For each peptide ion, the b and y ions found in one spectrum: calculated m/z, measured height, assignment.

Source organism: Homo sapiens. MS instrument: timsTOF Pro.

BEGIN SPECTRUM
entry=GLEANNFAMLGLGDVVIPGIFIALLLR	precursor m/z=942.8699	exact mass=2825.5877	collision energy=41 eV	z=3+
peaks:
300.155:81 = b3
371.193:62 = b4
556.863:44 = y10++
585.408:46 = y5
599.278:65 = b6
613.405:62 = y11++
746.347:44 = b7
817.384:25 = b8
845.561:24 = y7
948.424:100 = b9
1061.508:40 = b10
1112.719:28 = y10
1118.530:25 = b11
1225.803:33 = y11
END SPECTRUM

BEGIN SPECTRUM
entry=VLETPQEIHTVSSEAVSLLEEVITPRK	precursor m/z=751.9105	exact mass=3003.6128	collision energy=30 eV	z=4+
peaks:
342.202:46 = b3
400.267:95 = y3
443.250:85 = b4
501.314:75 = y4
642.880:100 = y11++
692.414:91 = y12++
971.552:39 = y8
1084.636:63 = y9
END SPECTRUM

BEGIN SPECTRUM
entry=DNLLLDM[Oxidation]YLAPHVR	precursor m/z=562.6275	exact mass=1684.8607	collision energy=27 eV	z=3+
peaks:
230.077:73 = b2
508.299:96 = y4
579.336:100 = y5
615.819:75 = y10++
692.420:40 = y6
855.484:89 = y7
END SPECTRUM

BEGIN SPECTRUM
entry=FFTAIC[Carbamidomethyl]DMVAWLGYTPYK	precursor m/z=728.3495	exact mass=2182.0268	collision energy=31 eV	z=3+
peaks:
407.229:83 = y3
671.340:30 = y5
728.361:71 = y6
841.445:47 = y7
986.411:99 = b8
1027.525:30 = y8
1098.562:100 = y9
END SPECTRUM

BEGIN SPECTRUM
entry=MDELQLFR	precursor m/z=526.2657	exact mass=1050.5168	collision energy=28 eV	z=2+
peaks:
247.075:22 = b2
322.187:16 = y2
376.117:48 = b3
435.271:28 = y3
489.201:18 = b4
563.330:100 = y4
617.260:19 = b5
676.414:98 = y5
730.344:11 = b6
805.457:67 = y6
920.484:70 = y7
END SPECTRUM

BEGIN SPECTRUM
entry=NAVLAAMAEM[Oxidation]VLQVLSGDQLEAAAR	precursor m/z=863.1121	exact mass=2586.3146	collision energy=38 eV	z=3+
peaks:
246.156:100 = y2
285.156:5 = b3
388.230:61 = y4
398.240:25 = b4
469.277:29 = b5
517.273:11 = y5
540.314:42 = b6
565.794:62 = y11++
630.357:59 = y6
671.354:65 = b7
742.392:52 = b8
758.416:42 = y7
871.434:40 = b9
873.442:48 = y8
930.464:20 = y9
1017.496:37 = y10
1018.470:29 = b10
1024.511:42 = y19++
1117.538:38 = b11
1130.580:37 = y11
1152.090:47 = y22++
1229.648:33 = y12
1230.622:32 = b12
1357.707:17 = y13
1570.833:18 = b15
END SPECTRUM

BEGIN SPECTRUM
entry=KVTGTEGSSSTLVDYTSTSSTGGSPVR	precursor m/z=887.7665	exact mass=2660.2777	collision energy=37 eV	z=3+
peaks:
515.294:76 = y5
847.416:97 = b9
847.427:34 = y9
934.448:66 = b10
951.452:50 = b19++
951.458:76 = y19++
994.968:100 = b20++
994.974:68 = y20++
1217.564:61 = y25++
END SPECTRUM

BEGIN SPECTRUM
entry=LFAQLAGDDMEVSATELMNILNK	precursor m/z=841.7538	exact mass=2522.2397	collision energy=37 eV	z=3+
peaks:
374.240:44 = y3
487.324:52 = y4
617.329:76 = y11++
644.377:64 = b6
732.407:58 = y6
845.491:33 = y7
931.452:100 = b9
1062.492:20 = b10
1146.619:59 = y10
1191.535:27 = b11
1290.604:6 = b12
1377.635:25 = b13
END SPECTRUM

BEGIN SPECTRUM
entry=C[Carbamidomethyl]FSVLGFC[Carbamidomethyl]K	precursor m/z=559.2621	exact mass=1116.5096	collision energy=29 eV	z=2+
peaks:
307.143:23 = y2
308.106:36 = b2
395.138:14 = b3
454.212:14 = y3
494.207:11 = b4
511.233:19 = y4
607.291:7 = b5
624.317:46 = y5
723.386:8 = y6
810.418:100 = y7
811.381:21 = b7
957.486:17 = y8
971.411:16 = b8
END SPECTRUM

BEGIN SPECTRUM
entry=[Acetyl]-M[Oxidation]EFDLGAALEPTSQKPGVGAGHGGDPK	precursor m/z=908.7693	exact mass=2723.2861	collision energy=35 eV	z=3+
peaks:
244.166:81 = y2
319.096:40 = b2
416.214:37 = y4
466.164:16 = b3
473.235:61 = y5
524.762:40 = y12++
581.191:88 = b4
694.275:35 = b5
696.355:22 = y15++
738.353:46 = y8
751.297:22 = b6
795.374:60 = y9
795.405:58 = y17++
822.334:42 = b7
859.926:80 = y18++
887.422:55 = b16++
893.371:40 = b8
916.469:34 = y19++
951.987:100 = y20++
987.506:38 = y21++
1006.455:33 = b9
1016.016:28 = y22++
1048.517:48 = y12
1072.558:49 = y23++
1130.072:44 = y24++
1241.071:56 = b25++
1268.127:42 = y26++
END SPECTRUM